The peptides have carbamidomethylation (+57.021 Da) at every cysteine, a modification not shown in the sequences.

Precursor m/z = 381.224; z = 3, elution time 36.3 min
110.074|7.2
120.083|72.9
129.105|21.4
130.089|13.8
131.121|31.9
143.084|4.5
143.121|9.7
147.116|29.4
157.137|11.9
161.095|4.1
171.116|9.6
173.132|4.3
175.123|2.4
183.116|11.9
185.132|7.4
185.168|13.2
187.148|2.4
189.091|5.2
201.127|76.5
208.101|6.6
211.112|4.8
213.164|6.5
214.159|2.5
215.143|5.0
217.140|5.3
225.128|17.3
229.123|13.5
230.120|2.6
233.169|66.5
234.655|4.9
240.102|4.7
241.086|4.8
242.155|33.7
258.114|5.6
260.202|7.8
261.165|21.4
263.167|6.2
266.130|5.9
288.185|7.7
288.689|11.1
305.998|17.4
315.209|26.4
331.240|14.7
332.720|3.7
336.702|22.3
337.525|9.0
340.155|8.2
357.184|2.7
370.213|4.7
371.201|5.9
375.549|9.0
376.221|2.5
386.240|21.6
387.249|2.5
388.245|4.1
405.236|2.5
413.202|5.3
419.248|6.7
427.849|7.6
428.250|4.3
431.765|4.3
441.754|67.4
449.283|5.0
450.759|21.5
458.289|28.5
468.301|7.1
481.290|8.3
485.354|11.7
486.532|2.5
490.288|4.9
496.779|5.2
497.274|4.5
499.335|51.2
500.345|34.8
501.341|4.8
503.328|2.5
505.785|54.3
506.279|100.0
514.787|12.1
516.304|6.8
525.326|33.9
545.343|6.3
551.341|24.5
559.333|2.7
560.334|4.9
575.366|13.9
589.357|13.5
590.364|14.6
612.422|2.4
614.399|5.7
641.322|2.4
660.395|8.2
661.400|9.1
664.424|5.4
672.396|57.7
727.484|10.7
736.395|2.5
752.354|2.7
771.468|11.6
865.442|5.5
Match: LQQ[Deamidated]VRQQLK
Confidence: 70%
Alternative assignments: LQ[Deamidated]QVRQQLK (25%)
Too few site-determining ions to place the modification firmly.
Protein: Signal transducer and activator of transcription 1-alpha/beta (STAT1, P42224)
Protein positions: 270-278
Protein's organism: Homo sapiens
Matched peaks, assuming the first:
147.116 y1+
260.202 y2+
388.245 y3+
516.304 y4+
672.396 y5+
336.702 y5++
771.468 y6+
386.240 y6++
450.759 y7++
514.787 y8++
242.155 b2+
130.089 y1-NH3+
506.279 y8-NH3++
225.128 b2-NH3+
736.395 b6-H2O+
865.442 b7-NH3+
375.549 parent-NH3+++

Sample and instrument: Sample origin: Homo sapiens. Peptide fragmentation: HCD.